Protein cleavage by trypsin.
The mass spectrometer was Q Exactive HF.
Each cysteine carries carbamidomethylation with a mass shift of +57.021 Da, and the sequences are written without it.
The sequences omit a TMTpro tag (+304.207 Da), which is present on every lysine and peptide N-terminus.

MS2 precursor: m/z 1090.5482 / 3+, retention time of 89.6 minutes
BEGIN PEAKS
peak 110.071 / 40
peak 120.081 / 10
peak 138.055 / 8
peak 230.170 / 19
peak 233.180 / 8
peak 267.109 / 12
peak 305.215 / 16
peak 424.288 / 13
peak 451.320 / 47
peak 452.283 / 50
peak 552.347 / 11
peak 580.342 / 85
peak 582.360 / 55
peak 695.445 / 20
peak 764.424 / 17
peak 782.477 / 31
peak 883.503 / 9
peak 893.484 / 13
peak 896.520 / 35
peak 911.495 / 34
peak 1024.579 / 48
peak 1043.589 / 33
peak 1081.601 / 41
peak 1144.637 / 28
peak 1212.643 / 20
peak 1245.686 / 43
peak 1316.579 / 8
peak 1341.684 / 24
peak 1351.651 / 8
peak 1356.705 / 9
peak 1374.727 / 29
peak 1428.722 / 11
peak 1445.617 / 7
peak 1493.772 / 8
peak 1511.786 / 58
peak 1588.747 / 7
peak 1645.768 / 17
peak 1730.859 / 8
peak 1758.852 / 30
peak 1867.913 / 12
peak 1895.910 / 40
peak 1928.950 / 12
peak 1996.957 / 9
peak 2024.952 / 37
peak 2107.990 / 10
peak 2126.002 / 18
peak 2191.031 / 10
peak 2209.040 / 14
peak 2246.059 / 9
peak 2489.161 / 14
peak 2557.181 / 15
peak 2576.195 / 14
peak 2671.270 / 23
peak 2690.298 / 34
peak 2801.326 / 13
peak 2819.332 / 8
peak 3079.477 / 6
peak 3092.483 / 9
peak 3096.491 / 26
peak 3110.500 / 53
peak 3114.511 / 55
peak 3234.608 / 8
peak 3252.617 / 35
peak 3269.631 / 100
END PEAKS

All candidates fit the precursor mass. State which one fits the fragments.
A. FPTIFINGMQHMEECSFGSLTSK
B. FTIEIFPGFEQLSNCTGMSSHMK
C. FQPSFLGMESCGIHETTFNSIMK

The answer is C. Matched b and y ions: 5 for A, 5 for B and 29 for C.

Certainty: 99%
Fragment assignments:
m/z 3269.631: parent
m/z 580.342: b2
m/z 1511.786: y10
m/z 582.360: y2
m/z 452.283: b1
m/z 1024.579: b6
m/z 451.320: y1
m/z 1245.686: y8
m/z 1081.601: b7
m/z 110.071: imm. H
m/z 1895.910: b14
m/z 2024.952: b15
m/z 896.520: y5
m/z 2690.298: y21
m/z 911.495: b5
m/z 1043.589: y6
m/z 782.477: y4
m/z 1758.852: b13
m/z 1374.727: y9
m/z 1144.637: y7
m/z 1341.684: b9
m/z 2671.270: b21-17
m/z 695.445: y3
m/z 1212.643: b8
m/z 2126.002: b16
m/z 1645.768: b12
m/z 764.424: b4
m/z 305.215: intact tag
m/z 2557.181: b20-18
m/z 2209.040: b17-18
m/z 424.288: a1
m/z 893.484: b5-18
m/z 2801.326: b22-18
m/z 1867.913: a14
m/z 267.109: HE internal
m/z 1928.950: y14
m/z 1428.722: b10
m/z 552.347: a2
m/z 2107.990: b16-18
m/z 120.081: imm. F
m/z 1356.705: y9-18
m/z 883.503: a5
m/z 2246.059: y17
m/z 1996.957: a15
m/z 1730.859: a13
m/z 2819.332: b22
m/z 1493.772: y10-18
m/z 1588.747: b11